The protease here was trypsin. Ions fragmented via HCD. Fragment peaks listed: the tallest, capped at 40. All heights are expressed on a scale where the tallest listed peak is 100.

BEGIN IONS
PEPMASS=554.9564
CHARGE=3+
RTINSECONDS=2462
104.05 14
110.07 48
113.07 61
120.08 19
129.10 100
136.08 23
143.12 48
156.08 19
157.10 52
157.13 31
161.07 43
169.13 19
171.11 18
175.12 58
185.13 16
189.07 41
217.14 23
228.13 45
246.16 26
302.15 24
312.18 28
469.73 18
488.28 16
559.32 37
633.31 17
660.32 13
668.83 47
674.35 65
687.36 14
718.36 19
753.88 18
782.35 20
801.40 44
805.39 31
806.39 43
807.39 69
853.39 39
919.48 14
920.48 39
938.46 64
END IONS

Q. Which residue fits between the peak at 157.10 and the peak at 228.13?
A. For a gap of 71.03, the match is alanine (A), with residue mass 71.04.

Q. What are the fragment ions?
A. 175.12 y1 | 312.18 y2 | 687.36 y5 | 801.40 y6 | 938.46 y7 | 469.73 y7++ | 633.31 y10++ | 668.83 y11++ | 718.36 y12++ | 753.88 y13++ | 157.10 b1 | 228.13 b2 | 660.32 y11-NH3++ | 129.10 a1 | 143.12 AV-CO internal | 171.11 AV internal | 110.07 H immonium | 120.08 F immonium

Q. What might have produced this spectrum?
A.
1. [Carbamyl]-LAVANNVHNFVEHR (85%)